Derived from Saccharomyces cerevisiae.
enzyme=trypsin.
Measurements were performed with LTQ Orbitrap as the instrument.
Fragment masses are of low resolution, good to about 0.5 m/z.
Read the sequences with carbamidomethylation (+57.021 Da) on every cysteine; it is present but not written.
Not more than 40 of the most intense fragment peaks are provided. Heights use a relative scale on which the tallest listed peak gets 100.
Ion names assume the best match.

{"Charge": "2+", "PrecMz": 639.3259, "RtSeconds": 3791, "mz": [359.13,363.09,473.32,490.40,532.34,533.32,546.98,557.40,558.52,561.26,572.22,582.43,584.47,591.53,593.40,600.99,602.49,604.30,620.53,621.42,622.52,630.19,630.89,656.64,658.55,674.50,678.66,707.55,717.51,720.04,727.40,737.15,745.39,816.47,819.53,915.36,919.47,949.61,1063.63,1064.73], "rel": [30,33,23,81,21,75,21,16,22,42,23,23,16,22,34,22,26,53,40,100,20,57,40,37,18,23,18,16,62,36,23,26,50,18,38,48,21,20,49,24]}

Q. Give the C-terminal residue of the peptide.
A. It is lysine (K).

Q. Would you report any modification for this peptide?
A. No, none to report.

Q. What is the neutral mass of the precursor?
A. 1276.637 Da, the result of (m/z minus 1.00728) times 2.

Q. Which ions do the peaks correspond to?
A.
- 533.32: y5
- 717.51: y7
- 630.19: p-H2O 2+
- 604.30: y6
- 745.39: b7
- 1063.63: y10
- 915.36: b9
- 561.26: b5
- 363.09: y3
- 359.13: y7 2+
- 1064.73: y10 iso1
- 727.40: b7-H2O
- 674.50: b6
- 532.34: y10 2+
- 816.47: y8

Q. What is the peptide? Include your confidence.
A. DVSCVIAGLDTK - very high

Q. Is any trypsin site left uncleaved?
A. No missed sites.

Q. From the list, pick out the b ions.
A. b5, b6, b7 and b9.